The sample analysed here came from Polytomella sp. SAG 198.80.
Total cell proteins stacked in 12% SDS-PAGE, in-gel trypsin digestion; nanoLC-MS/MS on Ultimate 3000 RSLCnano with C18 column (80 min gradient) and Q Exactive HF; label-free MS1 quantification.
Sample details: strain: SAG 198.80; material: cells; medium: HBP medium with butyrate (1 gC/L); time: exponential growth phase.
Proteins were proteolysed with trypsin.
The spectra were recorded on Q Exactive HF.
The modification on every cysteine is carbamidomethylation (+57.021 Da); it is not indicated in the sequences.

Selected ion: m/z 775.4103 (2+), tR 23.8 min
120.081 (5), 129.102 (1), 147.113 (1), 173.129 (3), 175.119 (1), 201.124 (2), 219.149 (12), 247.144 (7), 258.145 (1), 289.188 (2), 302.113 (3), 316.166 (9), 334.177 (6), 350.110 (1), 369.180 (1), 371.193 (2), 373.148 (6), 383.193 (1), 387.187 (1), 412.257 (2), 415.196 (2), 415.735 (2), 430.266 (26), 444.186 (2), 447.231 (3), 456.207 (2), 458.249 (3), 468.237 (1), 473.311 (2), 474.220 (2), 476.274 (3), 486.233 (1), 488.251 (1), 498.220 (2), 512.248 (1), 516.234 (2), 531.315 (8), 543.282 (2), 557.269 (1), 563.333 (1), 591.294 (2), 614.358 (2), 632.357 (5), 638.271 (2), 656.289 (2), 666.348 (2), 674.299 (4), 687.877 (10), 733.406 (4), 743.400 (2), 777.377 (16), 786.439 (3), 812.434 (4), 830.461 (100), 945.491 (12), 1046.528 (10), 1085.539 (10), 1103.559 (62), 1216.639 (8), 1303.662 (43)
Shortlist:
  FVSLGTDPTTTPSVK (confident)
Molecular formula: C69H112N16O24
Mass error: +1.6 ppm
Intensity explained: 78%
Bond coverage: 11 of 14
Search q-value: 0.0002
Measured neutral mass: 1548.806 Da
Order not shown by the fragments: F1-V2, P12-V14
Ions assigned:
120.081 imm(F)
129.102 y1-H2O
147.113 y1
173.129 internal SL-CO
201.124 internal SL
219.149 a2
247.144 b2
258.145 internal SLG
316.166 b3-H2O
334.177 b3
387.187 internal LGTD
412.257 y4-H2O
415.735 y8(2+)
430.266 y4
531.315 y5
543.282 y11-H2O(2+)
614.358 y6-H2O
632.357 y6
733.406 y7
830.461 y8
945.491 y9
1046.528 y10
1085.539 y11-H2O
1103.559 y11
1216.639 y12
1303.662 y13